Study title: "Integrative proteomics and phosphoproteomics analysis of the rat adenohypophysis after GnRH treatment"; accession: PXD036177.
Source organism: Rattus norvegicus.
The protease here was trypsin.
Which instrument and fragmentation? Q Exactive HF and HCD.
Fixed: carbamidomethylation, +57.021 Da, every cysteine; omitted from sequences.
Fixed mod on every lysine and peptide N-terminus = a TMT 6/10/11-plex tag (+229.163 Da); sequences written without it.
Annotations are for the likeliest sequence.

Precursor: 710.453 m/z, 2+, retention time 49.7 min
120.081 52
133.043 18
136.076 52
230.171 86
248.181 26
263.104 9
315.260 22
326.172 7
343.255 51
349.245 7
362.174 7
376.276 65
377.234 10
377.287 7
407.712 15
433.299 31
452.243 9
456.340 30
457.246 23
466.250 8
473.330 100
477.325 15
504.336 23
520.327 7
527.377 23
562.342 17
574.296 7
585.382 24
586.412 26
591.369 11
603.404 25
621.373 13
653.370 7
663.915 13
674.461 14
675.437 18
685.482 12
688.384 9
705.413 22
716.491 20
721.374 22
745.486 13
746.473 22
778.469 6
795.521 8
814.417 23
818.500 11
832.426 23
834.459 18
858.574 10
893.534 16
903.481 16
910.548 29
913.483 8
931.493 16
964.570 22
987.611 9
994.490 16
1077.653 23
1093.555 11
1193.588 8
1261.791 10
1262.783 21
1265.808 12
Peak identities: imm(F) at 120.081 | tag ion at 230.171 | a1 at 315.260 | b1 at 343.255 | y1 at 376.276 | y2 at 433.299 | b2 at 456.340 | b3 at 527.377 | y3 at 562.342 | b5 at 745.486 | b6 at 858.574 | y6 at 893.534 | y7 at 964.570 | b7 at 987.611 | y8 at 1077.653
Putative IDs:
* IIAFALEGK [very high, 99%]
Modified residues: only the fixed ones; Theoretical neutral mass: 1418.8903 Da; Intensity explained: 36%; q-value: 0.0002; Measured neutral mass: 1418.891 Da; Order taken from the database: F4-A5
Probably co-isolated: LIEPLDYENVIVQK, charge 3, m/z 711.09; its peaks: y2 at 504.336 | b3 at 585.382 | y3 at 603.404 | y4 at 716.491 | b5 at 795.521 | b6 at 910.548